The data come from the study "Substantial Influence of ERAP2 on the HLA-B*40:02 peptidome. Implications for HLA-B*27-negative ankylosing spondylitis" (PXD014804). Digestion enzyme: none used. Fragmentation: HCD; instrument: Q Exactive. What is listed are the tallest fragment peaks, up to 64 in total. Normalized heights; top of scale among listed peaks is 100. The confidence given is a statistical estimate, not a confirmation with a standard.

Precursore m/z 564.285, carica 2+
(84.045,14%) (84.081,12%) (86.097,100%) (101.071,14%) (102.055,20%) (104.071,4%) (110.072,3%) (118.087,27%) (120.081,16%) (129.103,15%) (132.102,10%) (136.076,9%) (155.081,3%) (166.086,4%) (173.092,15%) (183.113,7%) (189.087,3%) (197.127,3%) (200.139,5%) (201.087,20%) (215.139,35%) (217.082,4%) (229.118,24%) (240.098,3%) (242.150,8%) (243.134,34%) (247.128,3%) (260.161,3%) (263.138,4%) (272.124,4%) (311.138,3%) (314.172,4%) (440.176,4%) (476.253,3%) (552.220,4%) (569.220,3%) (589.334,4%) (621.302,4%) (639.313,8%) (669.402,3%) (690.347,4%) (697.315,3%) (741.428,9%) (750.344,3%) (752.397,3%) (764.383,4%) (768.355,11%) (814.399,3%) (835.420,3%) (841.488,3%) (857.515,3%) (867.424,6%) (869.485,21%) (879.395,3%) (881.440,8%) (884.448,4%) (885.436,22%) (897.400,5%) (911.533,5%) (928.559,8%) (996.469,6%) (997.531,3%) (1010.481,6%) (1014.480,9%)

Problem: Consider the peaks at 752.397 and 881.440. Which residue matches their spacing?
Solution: Spacing 129.043 -> glutamate (E), residue mass 129.043.

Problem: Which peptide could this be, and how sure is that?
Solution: IEAKFYEEV
Reliability: very high

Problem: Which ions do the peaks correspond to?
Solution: E-18 immonium = 84.045; K-17 immonium = 84.081; L/I immonium = 86.097; E immonium = 102.055; y1 = 118.087; F immonium = 120.081; Y immonium = 136.076; int. EA-28 = 173.092; int. AK = 200.139; int. EA = 201.087; a2 = 215.139; y2-18 = 229.118; b2 = 243.134; y2 = 247.128; int. FY = 311.138; b3 = 314.172; int. EAKF = 476.253; b5 = 589.334; b6 = 752.397; y6 = 814.399; y7-18 = 867.424; b7 = 881.440; y7 = 885.436; y8-18 = 996.469; b8 = 1010.481; y8 = 1014.480

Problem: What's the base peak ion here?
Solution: m/z 86.097, ion L/I immonium, the immonium ion of leucine or isoleucine.